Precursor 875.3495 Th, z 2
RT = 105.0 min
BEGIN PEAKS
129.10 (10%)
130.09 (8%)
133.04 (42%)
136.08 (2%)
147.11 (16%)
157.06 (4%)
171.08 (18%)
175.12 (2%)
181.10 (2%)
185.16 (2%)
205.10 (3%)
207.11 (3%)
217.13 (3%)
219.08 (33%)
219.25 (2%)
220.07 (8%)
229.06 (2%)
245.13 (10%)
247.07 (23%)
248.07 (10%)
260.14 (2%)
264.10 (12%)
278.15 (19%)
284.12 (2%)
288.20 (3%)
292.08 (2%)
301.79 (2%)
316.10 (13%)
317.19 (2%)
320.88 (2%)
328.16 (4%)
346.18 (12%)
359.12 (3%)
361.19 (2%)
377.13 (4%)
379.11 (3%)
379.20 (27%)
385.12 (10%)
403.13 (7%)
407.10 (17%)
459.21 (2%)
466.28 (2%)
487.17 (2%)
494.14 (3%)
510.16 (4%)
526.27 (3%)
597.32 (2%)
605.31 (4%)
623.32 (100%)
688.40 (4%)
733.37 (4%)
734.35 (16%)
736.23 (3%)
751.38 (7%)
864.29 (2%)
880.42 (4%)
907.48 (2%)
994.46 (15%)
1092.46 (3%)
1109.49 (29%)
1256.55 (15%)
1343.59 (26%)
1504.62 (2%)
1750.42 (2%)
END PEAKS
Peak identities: y1 +K at 147.11, y2 +M at 278.15, y3 +T at 379.20, y4 +F at 526.27, y5 +P at 623.32, y6 +Q at 751.38, y7 +E at 880.42, y8 +N at 994.46, y9 +D at 1109.49, y10 +F at 1256.55, y11 +S at 1343.59, b2 +DM at 247.07, b3 +C[Carbamidomethyl] at 407.10, b4 +S at 494.14, y1-H2O at 129.10, y1-NH3 at 130.09, y2-H2O at 260.14, y3-H2O at 361.19, y5-H2O at 605.31, y6-H2O at 733.37, y6-NH3 at 734.35, y9-NH3 at 1092.46, b2-H2O at 229.06, a2 at 219.08, a3 at 379.11, internal PF-CO at 217.13, internal C[Carbamidomethyl]S-CO at 220.07, internal PF at 245.13, internal C[Carbamidomethyl]S at 248.07, internal MC[Carbamidomethyl] at 292.08, internal PFT-H2O at 328.16, internal PFT at 346.18, internal DNE at 359.12, internal C[Carbamidomethyl]SFD at 510.16, imm(C(cam)) at 133.04
Peptide call: DMC[Carbamidomethyl]SFDNEQPFTMK
Match confidence: 99%
Precursor error: +0.0 ppm | Bond coverage: 12 of 13 | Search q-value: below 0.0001 | Measured neutral mass: 1748.684 Da | Stretches of unproven order: D1-M2

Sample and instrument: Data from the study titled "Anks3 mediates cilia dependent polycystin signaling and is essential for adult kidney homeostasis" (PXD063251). The sample is from Mus musculus. Recorded for this sample: strain: Pkd1 flox/flox; Pax8rtTA; TetOCre; material: primary kidney cell culture; extract: anti-Anks3 immunoprecipitate, 75 kDa gel band. Digestion was done with trypsin. The data come from Q Exactive Plus.